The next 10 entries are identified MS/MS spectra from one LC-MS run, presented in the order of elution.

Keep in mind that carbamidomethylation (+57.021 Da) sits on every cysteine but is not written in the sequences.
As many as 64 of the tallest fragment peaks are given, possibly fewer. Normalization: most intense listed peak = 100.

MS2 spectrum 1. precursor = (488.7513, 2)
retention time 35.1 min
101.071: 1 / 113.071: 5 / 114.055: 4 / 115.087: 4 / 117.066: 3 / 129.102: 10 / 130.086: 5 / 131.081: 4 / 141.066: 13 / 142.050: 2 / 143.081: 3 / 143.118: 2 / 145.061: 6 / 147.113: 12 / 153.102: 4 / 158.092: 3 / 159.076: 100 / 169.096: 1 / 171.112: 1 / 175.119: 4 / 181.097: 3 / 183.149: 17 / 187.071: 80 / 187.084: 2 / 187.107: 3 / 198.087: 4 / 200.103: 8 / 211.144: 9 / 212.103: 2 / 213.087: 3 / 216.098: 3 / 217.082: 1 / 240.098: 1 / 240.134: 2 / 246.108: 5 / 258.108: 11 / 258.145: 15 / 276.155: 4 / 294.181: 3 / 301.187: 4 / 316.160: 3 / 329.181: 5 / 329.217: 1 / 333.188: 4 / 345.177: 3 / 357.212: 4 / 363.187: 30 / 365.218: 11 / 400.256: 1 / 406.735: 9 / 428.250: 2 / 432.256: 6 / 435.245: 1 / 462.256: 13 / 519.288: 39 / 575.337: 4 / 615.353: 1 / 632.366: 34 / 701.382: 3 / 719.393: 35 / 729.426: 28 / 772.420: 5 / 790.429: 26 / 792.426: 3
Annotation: 115.087 (internal AA-28) | 117.066 (internal SG-28) | 129.102 (y1-18) | 130.086 (y1-17) | 143.081 (internal AA) | 143.118 (internal GL-28) | 145.061 (internal SG) | 147.113 (y1) | 159.076 (a2) | 169.096 (internal VS-18) | 171.112 (internal GL) | 187.071 (b2) | 187.107 (internal VS) | 198.087 (internal ASG-18) | 216.098 (internal ASG) | 217.082 (internal SE) | 240.098 (b3-18) | 258.108 (b3) | 258.145 (y2-18) | 276.155 (y2) | 329.181 (internal ASGL) | 345.177 (y3-18) | 357.212 (internal SGLV) | 363.187 (y3) | 462.256 (y4) | 575.337 (y5) | 632.366 (y6) | 701.382 (y7-18) | 719.393 (y7) | 772.420 (y8-18) | 790.429 (y8)
Suggested sequence: DAASGLVSEK (0.99)
Share of listed intensity explained: 67% | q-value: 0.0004 | Protein match: Uncharacterized protein (D9Q98_004762, A0A9D4YXR7) | Position in protein: 403-412 | Species: Chlorella vulgaris | Order not fixed by the main ion series: D1-A2

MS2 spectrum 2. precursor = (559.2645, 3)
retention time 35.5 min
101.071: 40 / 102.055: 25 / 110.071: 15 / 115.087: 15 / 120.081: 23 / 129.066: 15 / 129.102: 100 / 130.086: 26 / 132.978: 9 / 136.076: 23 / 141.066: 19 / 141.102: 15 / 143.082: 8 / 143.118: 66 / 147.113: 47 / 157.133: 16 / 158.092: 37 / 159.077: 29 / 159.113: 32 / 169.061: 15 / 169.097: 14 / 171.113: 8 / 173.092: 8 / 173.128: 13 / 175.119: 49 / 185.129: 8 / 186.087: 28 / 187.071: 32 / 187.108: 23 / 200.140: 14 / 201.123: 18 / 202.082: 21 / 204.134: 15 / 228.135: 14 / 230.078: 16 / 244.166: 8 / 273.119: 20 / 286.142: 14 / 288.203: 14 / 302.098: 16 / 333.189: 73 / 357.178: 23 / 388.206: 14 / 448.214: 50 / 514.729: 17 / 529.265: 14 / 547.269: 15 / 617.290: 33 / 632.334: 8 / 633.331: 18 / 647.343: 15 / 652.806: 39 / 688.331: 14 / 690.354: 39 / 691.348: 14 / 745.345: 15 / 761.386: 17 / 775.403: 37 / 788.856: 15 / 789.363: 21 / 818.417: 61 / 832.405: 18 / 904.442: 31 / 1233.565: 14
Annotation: 102.055 (immonium E) | 158.092 (y1-17) | 159.113 (a2) | 169.097 (b2-18) | 175.119 (y1) | 187.108 (b2) | 273.119 (internal SNA) | 286.142 (internal VEG) | 302.098 (internal ADD) | 333.189 (y3) | 357.178 (internal VEGA) | 388.206 (y8^2) | 448.214 (y4) | 617.290 (y12^2) | 647.343 (y6) | 652.806 (y13^2) | 688.331 (y14^2) | 745.345 (y15^2) | 775.403 (y8) | 788.856 (y16^2) | 789.363 (y16^2 13C) | 904.442 (y9) | 1233.565 (y12)
Suggested sequence: VSNAADDVEGAAKDTGR (0.90)
Share of listed intensity explained: 41% | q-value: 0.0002 | Order not fixed by the main ion series: D6-V8, G10-A11, A12-K13, T15-G16

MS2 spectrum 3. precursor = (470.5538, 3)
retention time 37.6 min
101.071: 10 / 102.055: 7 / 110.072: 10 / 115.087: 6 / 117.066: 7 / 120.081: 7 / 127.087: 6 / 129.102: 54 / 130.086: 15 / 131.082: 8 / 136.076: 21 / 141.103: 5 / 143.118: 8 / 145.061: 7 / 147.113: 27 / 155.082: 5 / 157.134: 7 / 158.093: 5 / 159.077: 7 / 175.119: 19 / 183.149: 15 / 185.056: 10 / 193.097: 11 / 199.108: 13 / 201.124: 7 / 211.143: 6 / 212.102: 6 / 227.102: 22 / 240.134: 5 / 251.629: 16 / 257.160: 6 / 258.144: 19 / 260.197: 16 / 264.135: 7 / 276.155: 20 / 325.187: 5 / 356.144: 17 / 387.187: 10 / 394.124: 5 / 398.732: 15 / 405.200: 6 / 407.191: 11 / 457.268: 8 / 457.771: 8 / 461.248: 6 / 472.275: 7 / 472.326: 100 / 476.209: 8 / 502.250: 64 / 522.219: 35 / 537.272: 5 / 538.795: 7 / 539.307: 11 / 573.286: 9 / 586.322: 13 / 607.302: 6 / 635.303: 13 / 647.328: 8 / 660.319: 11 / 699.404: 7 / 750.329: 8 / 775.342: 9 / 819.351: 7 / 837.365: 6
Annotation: 102.055 (immonium E) | 129.102 (y1-18) | 130.086 (y1-17) | 136.076 (immonium Y) | 147.113 (y1) | 251.629 (y4^2) | 258.144 (y2-18) | 276.155 (y2) | 356.144 (internal PEE) | 387.187 (y3-18) | 394.124 (internal YDD) | 405.200 (y3) | 407.191 (b3) | 502.250 (y4) | 522.219 (b4) | 573.286 (y5) | 635.303 (b5) | 660.319 (y6) | 750.329 (b6) | 775.342 (y7) | 819.351 (b7-18) | 837.365 (b7)
Suggested sequence: KYDDIDSAPEEK (0.99)
Share of listed intensity explained: 46% | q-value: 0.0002 | Protein match: Elongation factor Tu, chloroplastic (tufA, P56292) | Position in protein: 46-57 | Species: Chlorella vulgaris | Order not fixed by the main ion series: K1-D3

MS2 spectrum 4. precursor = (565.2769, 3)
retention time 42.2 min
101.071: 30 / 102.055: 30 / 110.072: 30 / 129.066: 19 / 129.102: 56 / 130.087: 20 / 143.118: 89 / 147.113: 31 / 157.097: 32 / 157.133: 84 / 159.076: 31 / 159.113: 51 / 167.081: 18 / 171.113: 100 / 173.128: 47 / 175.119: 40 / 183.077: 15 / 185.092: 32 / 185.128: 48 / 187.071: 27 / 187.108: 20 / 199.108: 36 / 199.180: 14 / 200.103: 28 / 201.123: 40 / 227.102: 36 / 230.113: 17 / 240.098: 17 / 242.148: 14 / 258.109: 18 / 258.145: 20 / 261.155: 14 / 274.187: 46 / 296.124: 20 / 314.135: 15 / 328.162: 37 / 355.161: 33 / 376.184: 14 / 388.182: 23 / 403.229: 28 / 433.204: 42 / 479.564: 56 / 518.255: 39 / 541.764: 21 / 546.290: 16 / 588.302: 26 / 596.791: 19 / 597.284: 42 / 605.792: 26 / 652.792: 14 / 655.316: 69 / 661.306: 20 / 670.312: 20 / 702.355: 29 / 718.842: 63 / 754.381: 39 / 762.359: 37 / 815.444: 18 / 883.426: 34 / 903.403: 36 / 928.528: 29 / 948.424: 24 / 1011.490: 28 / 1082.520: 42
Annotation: 101.071 (immonium Q) | 102.055 (immonium E) | 110.072 (immonium H) | 143.118 (a2) | 157.097 (internal SP-28) | 159.076 (internal AS) | 167.081 (internal SP-18) | 171.113 (b2) | 175.119 (y1) | 185.092 (internal SP) | 199.108 (internal PE-28) | 200.103 (internal QA) | 227.102 (internal PE) | 230.113 (internal EQ-28) | 240.098 (internal EQ-18) | 258.109 (internal EQ) | 258.145 (b3) | 274.187 (y2) | 296.124 (internal SPE-18) | 314.135 (internal SPE) | 328.162 (y5^2) | 355.161 (internal PEQ) | 403.229 (y3) | 479.564 (y12^3) | 518.255 (y4) | 541.764 (y9^2) | 596.791 (y10-18^2) | 597.284 (y10-17^2) | 605.792 (y10^2) | 655.316 (y5) | 661.306 (y11-18^2) | 670.312 (y11^2) | 718.842 (y12^2) | 754.381 (y6) | 762.359 (y13^2) | 883.426 (y7) | 1011.490 (y8) | 1082.520 (y9)
Suggested sequence: VASPEQAQEVHDEVR (0.99)
Share of listed intensity explained: 63% | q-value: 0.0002 | Protein match: Triosephosphate isomerase (D9Q98_009017, A0A9D4TH01) | Position in protein: 176-190 | Species: Chlorella vulgaris | Order not fixed by the main ion series: V1-A2

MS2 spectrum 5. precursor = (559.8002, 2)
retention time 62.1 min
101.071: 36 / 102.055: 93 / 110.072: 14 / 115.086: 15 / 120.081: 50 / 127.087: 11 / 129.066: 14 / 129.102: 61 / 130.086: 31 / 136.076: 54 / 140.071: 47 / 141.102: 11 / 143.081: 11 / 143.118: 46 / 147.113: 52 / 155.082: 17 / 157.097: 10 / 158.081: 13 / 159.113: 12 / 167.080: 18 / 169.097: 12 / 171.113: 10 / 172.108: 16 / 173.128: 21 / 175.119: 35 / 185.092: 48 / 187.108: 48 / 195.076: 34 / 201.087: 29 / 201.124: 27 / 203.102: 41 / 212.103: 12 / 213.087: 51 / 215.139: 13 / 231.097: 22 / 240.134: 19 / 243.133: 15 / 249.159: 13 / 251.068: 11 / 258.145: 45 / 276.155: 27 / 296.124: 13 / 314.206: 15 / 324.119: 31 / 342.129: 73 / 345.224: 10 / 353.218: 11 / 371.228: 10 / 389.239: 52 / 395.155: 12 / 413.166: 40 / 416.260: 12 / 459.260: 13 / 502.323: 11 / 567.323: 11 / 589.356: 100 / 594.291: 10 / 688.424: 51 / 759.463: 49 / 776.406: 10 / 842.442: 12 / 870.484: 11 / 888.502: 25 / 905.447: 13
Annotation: 102.055 (a1) | 129.102 (y1-18) | 130.086 (y1-17) | 143.118 (internal AV-28) | 147.113 (y1) | 159.113 (internal VS-28) | 169.097 (internal VS-18) | 171.113 (internal AV) | 173.128 (internal SI-28) | 187.108 (internal VS) | 201.087 (internal EA) | 201.124 (internal SI) | 203.102 (a2) | 213.087 (b2-18) | 215.139 (internal LE-28) | 231.097 (b2) | 243.133 (internal LE) | 258.145 (y2-18) | 276.155 (y2) | 314.206 (internal SIL) | 342.129 (b3-18) | 371.228 (y3-18) | 389.239 (y3) | 413.166 (b4-18) | 502.323 (y4) | 589.356 (y5) | 688.424 (y6) | 759.463 (y7) | 888.502 (y8)
Suggested sequence: ETEAVSILEK (0.99)
Share of listed intensity explained: 61% | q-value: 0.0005 | Protein match: Proteasome subunit alpha type (D9Q98_002621, A0A9D4TU65) | Position in protein: 171-180 | Species: Chlorella vulgaris | Order not fixed by the main ion series: E1-T2

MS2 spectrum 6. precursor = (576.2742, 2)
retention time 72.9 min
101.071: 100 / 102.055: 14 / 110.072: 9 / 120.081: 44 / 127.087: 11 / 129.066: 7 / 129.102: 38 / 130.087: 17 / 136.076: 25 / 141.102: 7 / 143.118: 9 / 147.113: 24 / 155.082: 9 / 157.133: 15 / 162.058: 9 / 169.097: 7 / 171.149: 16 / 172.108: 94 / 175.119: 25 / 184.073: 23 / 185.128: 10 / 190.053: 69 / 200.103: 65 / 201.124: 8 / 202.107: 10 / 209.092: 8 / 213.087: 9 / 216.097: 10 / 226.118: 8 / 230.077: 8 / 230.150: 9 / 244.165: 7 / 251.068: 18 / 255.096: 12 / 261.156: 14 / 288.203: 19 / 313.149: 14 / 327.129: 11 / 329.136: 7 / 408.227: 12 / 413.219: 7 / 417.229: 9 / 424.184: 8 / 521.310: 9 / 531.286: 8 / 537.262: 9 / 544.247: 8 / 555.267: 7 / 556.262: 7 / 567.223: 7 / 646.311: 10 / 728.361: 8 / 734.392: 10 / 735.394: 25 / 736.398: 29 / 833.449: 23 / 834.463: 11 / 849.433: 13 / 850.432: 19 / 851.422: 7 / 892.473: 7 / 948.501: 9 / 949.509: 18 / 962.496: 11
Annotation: 101.071 (immonium Q) | 102.055 (immonium E) | 120.081 (immonium F) | 129.102 (y1-18) | 130.087 (y1-17) | 147.113 (y1) | 162.058 (a1) | 190.053 (b1) | 255.096 (b2-64) | 261.156 (y2) | 313.149 (internal PSQ) | 408.227 (y3) | 417.229 (y7^2) | 521.310 (y4) | 736.398 (y6) | 833.449 (y7) | 962.496 (y8)
Suggested sequence: (+42.01)-M(+15.99)EPSQLFNK (0.99)
Share of listed intensity explained: 40% | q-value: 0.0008 | Protein match: PH domain-containing protein (D9Q98_002020, A0A9D4Z0U6) | Position in protein: 1-9 | Species: Chlorella vulgaris | Order not fixed by the main ion series: S4-Q5

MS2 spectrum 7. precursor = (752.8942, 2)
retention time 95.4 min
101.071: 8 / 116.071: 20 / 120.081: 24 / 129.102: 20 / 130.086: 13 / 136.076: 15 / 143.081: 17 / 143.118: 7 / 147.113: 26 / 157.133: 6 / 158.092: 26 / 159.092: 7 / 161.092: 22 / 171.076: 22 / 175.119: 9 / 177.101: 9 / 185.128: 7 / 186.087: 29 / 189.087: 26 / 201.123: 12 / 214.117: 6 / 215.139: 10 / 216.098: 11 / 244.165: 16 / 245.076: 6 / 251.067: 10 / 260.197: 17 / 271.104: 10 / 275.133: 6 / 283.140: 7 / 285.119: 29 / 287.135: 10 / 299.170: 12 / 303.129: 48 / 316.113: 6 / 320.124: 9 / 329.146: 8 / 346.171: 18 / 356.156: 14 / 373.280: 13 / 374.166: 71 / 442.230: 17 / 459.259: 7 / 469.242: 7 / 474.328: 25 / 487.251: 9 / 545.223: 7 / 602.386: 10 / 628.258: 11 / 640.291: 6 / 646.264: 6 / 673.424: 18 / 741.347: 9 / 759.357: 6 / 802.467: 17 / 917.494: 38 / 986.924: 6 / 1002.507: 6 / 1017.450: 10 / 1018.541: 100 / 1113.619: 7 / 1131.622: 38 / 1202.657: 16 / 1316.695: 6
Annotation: 101.071 (immonium Q) | 129.102 (y1-18) | 130.086 (y1-17) | 147.113 (y1) | 157.133 (internal AL-28) | 158.092 (internal NA-28) | 161.092 (a2) | 171.076 (b2-18) | 185.128 (internal AL) | 186.087 (internal NA) | 189.087 (b2) | 215.139 (internal LT) | 216.098 (internal TN) | 245.076 (internal DE) | 260.197 (y2) | 275.133 (a3) | 285.119 (b3-18) | 287.135 (internal TNA) | 299.170 (internal NAL) | 303.129 (b3) | 316.113 (internal DEA) | 329.146 (internal EAQ) | 346.171 (a4) | 356.156 (b4-18) | 373.280 (y3) | 374.166 (b4) | 459.259 (a5) | 469.242 (b5-18) | 474.328 (y4) | 487.251 (b5) | 602.386 (y5) | 673.424 (y6) | 802.467 (y7) | 917.494 (y8) | 1018.541 (y9) | 1113.619 (y10-18) | 1131.622 (y10) | 1202.657 (y11) | 1316.695 (y12)
Suggested sequence: STNALTDEAQTLLK (0.99)
Share of listed intensity explained: 75% | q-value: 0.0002 | Protein match: ATP synthase subunit alpha, chloroplastic (atpA, P56294) | Position in protein: 478-491 | Species: Chlorella vulgaris | Order not fixed by the main ion series: S1-T2

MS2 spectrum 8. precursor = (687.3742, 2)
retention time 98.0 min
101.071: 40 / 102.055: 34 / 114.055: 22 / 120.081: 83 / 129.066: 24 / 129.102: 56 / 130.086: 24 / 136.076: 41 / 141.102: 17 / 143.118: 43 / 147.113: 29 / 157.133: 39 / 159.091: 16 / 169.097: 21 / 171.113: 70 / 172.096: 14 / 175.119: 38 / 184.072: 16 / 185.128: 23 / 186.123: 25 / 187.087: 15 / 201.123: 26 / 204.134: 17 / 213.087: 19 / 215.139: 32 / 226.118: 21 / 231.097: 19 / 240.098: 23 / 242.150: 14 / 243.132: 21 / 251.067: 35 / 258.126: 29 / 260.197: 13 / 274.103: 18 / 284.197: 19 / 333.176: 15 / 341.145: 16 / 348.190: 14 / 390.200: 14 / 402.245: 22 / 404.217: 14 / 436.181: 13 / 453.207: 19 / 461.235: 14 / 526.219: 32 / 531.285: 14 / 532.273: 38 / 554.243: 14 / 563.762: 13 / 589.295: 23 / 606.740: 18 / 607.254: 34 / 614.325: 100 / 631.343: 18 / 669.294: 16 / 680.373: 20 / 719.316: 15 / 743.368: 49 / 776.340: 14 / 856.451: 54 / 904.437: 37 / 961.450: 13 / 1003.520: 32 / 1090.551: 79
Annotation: 101.071 (immonium Q) | 102.055 (immonium E) | 120.081 (immonium F) | 143.118 (a2) | 171.113 (b2) | 175.119 (y1) | 284.197 (b3) | 341.145 (internal PDQ) | 348.190 (internal ISF) | 390.200 (internal FLE) | 402.245 (y3) | 614.325 (y5) | 743.368 (y6) | 856.451 (y7) | 1003.520 (y8) | 1090.551 (y9)
Suggested sequence: VAISFLEPDQVR (0.99)
Share of listed intensity explained: 40% | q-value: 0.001 | Protein match: C2 domain-containing protein (D9Q98_007542, A0A9D4TLK6) | Position in protein: 132-143 | Species: Chlorella vulgaris | Order not fixed by the main ion series: V1-A2, P8-D9, Q10-V11

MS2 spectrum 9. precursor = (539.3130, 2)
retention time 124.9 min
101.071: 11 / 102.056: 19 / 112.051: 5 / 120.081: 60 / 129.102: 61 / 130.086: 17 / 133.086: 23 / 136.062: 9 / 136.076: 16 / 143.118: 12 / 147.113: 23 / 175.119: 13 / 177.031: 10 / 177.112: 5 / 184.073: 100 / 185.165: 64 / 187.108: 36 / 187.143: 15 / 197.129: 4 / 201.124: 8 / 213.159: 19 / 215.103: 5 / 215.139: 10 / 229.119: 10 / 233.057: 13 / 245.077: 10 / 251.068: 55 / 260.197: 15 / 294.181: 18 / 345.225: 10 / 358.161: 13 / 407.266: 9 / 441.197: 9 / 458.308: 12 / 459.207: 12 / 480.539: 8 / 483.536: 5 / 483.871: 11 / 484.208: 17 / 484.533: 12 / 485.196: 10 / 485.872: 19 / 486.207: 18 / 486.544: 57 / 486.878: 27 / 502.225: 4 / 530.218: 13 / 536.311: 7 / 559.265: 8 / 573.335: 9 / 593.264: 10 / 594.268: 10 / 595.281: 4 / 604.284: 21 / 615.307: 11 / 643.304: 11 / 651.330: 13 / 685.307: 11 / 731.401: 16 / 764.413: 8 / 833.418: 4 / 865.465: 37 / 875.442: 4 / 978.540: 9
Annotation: 102.056 (immonium E) | 120.081 (immonium F) | 129.102 (y1-18) | 130.086 (y1-17) | 147.113 (y1) | 185.165 (a2) | 213.159 (b2) | 294.181 (y2) | 358.161 (internal LDE) | 407.266 (y3) | 459.207 (internal TLDE) | 536.311 (y4) | 651.330 (y5) | 764.413 (y6) | 865.465 (y7) | 978.540 (y8)
Suggested sequence: VLTLDELFK (0.99)
Share of listed intensity explained: 35% | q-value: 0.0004 | Protein match: SAP domain-containing protein (D9Q98_005571, A0A9D4TMY0) | Position in protein: 492-500 | Species: Chlorella vulgaris | Order not fixed by the main ion series: none

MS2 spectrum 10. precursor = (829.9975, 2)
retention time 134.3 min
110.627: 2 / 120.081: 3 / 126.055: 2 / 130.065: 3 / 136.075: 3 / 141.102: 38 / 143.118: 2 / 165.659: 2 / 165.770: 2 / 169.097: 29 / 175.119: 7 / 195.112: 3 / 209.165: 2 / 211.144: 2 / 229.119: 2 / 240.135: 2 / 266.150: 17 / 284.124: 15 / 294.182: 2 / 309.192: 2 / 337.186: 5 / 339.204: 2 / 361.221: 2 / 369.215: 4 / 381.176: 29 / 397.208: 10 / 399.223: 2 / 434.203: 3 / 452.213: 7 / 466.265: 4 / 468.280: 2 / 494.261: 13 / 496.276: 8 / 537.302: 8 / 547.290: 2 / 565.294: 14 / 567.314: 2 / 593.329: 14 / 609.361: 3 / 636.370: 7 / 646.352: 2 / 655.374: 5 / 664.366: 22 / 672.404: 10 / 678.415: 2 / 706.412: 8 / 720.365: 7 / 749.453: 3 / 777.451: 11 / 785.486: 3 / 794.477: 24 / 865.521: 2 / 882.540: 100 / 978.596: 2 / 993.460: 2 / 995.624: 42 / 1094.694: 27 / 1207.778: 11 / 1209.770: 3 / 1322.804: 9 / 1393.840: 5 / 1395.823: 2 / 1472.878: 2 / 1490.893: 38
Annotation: 141.102 (a2) | 169.097 (b2) | 175.119 (y1) | 195.112 (internal PP) | 211.144 (internal IP) | 229.119 (internal DL) | 266.150 (b3) | 284.124 (internal PAD) | 309.192 (a4) | 337.186 (b4) | 361.221 (y3) | 381.176 (internal PPAD) | 397.208 (internal PADL) | 399.223 (internal ADLV) | 434.203 (b5-18) | 452.213 (b5) | 494.261 (internal PPADL) | 496.276 (internal PADLV) | 537.302 (a6) | 547.290 (b6-18) | 565.294 (b6) | 593.329 (internal PPADLV) | 609.361 (internal PADLVI) | 636.370 (a7) | 646.352 (b7-18) | 655.374 (y6-17) | 664.366 (b7) | 672.404 (y6) | 749.453 (a8) | 777.451 (b8) | 785.486 (y7) | 794.477 (y15^2) | 865.521 (y8-17) | 882.540 (y8) | 978.596 (y9-17) | 995.624 (y9) | 1094.694 (y10) | 1207.778 (y11) | 1322.804 (y12) | 1393.840 (y13) | 1472.878 (y14-18) | 1490.893 (y14)
Suggested sequence: APPADLVIPIPTISVR (0.99)
Share of listed intensity explained: 90% | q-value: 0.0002 | Protein match: FHA domain-containing protein (D9Q98_004210, A0A9D4TRA3) | Position in protein: 69-84 | Species: Chlorella vulgaris | Order not fixed by the main ion series: P11-I13, S14-V15

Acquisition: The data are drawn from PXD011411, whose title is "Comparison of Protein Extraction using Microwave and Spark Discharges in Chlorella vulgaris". The material is from Chlorella vulgaris. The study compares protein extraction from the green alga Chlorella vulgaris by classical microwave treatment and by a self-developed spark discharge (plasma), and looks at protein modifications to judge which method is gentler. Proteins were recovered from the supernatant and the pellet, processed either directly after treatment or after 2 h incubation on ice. Sample details: material: whole cells; treatment: spark discharge; extract: pellet; time: directly processed. The proteins underwent trypsin digestion. How were the spectra acquired? On Q Exactive, using HCD.